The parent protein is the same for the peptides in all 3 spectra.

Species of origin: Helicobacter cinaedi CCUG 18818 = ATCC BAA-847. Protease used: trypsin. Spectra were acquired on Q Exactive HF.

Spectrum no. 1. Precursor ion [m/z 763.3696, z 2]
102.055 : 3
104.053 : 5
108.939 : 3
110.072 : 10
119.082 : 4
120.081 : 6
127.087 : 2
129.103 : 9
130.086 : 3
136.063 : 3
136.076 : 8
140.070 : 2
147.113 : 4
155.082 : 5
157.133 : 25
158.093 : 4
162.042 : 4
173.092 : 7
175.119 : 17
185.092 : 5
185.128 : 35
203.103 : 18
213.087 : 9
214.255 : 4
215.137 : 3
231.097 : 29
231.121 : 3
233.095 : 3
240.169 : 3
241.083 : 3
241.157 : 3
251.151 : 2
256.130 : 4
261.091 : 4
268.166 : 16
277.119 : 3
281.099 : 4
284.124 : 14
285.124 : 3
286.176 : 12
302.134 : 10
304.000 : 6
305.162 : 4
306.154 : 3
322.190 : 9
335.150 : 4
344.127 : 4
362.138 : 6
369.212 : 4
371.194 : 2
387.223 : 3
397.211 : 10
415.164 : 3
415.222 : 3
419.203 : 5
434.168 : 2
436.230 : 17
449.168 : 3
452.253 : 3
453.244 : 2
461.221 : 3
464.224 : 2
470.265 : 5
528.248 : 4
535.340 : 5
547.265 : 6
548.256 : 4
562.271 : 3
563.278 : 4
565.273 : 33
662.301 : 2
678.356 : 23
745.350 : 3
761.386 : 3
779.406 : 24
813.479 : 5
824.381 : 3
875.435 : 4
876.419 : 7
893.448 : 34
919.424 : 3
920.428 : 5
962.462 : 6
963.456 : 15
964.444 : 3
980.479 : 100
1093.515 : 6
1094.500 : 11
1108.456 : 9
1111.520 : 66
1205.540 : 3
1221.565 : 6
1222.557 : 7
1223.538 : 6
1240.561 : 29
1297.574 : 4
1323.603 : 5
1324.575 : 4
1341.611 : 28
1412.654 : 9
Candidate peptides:
#1 IATEMSNTIENFR 99%
Fragment assignments:
| m/z | ion |
|---|---|
| 980.479 | y8 |
| 1111.520 | y9 |
| 185.128 | b2 |
| 893.448 | y7 |
| 565.273 | y4 |
| 231.097 | TE internal |
| 1240.561 | y10 |
| 1341.611 | y11 |
| 157.133 | a2 |
| 779.406 | y6 |
| 678.356 | y5 |
| 203.103 | TE-CO internal |
| 436.230 | y3 |
| 175.119 | y1 |
| 268.166 | b3-H2O |
| 963.456 | y8-NH3 |
| 284.124 | ATE-H2O internal |
| 286.176 | b3 |
| 1094.500 | y9-NH3 |
| 302.134 | ATE internal |
| 397.211 | b4-H2O |
| 322.190 | y2 |
| 213.087 | TE-H2O internal |
| 1412.654 | y12 |
| 876.419 | y7-NH3 |
| 173.092 | AT internal |
| 1222.557 | y10-H2O |
| 1223.538 | y10-NH3 |
| 362.138 | TEM internal |
| 547.265 | y4-H2O |
| 962.462 | y8-H2O |
| 120.081 | imm(F) |
| 1093.515 | y9-H2O |
| 155.082 | AT-H2O internal |
| 1323.603 | y11-H2O |
| 419.203 | y3-NH3 |
| 104.053 | imm(M) |
| 158.093 | y1-NH3 |
| 344.127 | TEM-H2O internal |
| 875.435 | y7-H2O |
| 1324.575 | y11-NH3 |
| 261.091 | EM internal |
| 528.248 | b5-H2O |
| 305.162 | y2-NH3 |
| 387.223 | a4 |
| 102.055 | imm(E) |
| 415.222 | b4 |
| 233.095 | EM-CO internal |
| 449.168 | TEMS internal |
| 215.137 | TI internal |
| 662.301 | y11-H2O²⁺ |
| 434.168 | MSNT internal |

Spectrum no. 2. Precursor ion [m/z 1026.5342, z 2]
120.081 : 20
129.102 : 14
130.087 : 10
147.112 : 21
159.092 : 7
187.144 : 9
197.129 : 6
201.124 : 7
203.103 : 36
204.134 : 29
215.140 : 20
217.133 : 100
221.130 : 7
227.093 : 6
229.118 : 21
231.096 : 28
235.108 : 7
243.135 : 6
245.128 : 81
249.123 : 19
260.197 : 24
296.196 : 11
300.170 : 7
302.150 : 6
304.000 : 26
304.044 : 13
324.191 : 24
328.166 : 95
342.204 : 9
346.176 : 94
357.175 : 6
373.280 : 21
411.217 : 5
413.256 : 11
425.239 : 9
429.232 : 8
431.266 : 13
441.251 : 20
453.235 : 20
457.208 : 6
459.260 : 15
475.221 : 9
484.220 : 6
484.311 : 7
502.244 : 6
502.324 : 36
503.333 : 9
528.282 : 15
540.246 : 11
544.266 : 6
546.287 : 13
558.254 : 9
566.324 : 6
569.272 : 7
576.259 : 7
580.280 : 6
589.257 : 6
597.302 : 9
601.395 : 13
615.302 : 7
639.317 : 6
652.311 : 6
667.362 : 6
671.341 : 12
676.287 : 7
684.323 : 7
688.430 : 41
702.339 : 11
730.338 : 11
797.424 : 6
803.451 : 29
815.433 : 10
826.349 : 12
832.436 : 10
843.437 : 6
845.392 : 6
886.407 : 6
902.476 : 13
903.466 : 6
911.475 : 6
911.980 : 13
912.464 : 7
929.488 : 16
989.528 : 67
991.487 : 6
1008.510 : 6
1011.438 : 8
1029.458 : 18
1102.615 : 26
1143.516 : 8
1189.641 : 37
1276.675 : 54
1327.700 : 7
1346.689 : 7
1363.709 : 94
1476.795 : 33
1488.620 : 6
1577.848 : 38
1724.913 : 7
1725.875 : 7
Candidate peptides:
#1 TEPFTLSSSIWDSVELLK 99%
Fragment assignments:
| m/z | ion |
|---|---|
| 217.133 | PF-CO internal |
| 328.166 | PFT-H2O internal |
| 1363.709 | y12 |
| 346.176 | PFT internal |
| 245.128 | PF internal |
| 989.528 | y8 |
| 1276.675 | y11 |
| 688.430 | y6 |
| 1577.848 | y14 |
| 1189.641 | y10 |
| 203.103 | a2 |
| 502.324 | y4 |
| 1476.795 | y13 |
| 803.451 | y7 |
| 231.096 | b2 |
| 1102.615 | y9 |
| 324.191 | VEL-H2O internal |
| 260.197 | y2 |
| 373.280 | y3 |
| 147.112 | y1 |
| 229.118 | VE internal |
| 120.081 | imm(F) |
| 215.140 | TL internal |
| 249.123 | FT internal |
| 459.260 | PFTL internal |
| 129.102 | y1-H2O |
| 902.476 | y16-H2O²⁺ |
| 601.395 | y5 |
| 671.341 | b6-H2O |
| 130.087 | y1-NH3 |
| 342.204 | VEL internal |
| 558.254 | b5-H2O |
| 475.221 | b4 |
| 187.144 | TL-CO internal |
| 429.232 | SVEL internal |
| 484.311 | y4-H2O |
| 201.124 | LS internal |
| 1346.689 | y12-NH3 |
| 576.259 | b5 |
| 300.170 | IW internal |
| 221.130 | FT-CO internal |
| 159.092 | imm(W) |
| 1724.913 | y15 |
| 197.129 | TL-H2O internal |
| 845.392 | b8-H2O |
| 457.208 | b4-H2O |
| 911.475 | y16²⁺ |
| 243.135 | EL internal |

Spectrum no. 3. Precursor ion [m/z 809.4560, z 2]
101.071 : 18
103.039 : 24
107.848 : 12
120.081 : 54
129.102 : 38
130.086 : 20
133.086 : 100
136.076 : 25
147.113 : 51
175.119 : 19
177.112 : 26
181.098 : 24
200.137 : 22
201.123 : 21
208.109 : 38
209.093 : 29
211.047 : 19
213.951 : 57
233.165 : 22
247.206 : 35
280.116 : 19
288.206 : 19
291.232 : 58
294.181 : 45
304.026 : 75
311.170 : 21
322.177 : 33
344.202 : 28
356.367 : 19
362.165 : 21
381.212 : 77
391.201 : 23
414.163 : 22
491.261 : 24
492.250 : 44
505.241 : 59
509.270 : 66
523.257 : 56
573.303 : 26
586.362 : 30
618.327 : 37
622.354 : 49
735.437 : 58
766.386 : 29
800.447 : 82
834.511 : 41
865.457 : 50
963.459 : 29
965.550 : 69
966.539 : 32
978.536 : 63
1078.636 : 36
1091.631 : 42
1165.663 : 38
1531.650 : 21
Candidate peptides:
#1 QPLNSLMVLIQSFK 99%
Fragment assignments:
| m/z | ion |
|---|---|
| 800.447 | precursor-H2O²⁺ |
| 381.212 | y3 |
| 965.550 | y8 |
| 509.270 | y4 |
| 978.536 | b9-H2O |
| 735.437 | y6 |
| 523.257 | b5-NH3 |
| 120.081 | imm(F) |
| 147.113 | y1 |
| 865.457 | b8-H2O |
| 622.354 | y5 |
| 294.181 | y2 |
| 492.250 | y4-NH3 |
| 1091.631 | b10-H2O |
| 834.511 | y7 |
| 208.109 | b2-H2O |
| 129.102 | y1-H2O |
| 1165.663 | y10 |
| 1078.636 | y9 |
| 322.177 | b3-NH3 |
| 766.386 | b7-H2O |
| 209.093 | b2-NH3 |
| 344.202 | LMV internal |
| 491.261 | y4-H2O |
| 201.123 | SL internal |
| 130.086 | y1-NH3 |
| 101.071 | a1 |

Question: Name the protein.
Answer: histidine kinase (HCBAA847_1160, A0AAI8QGW8).

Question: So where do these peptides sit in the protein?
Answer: QPLNSLMVLIQSFK (264-277), IATEMSNTIENFR (300-312), TEPFTLSSSIWDSVELLK (321-338).

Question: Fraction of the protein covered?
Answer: Sequence coverage is 9% (45 of 500 residues).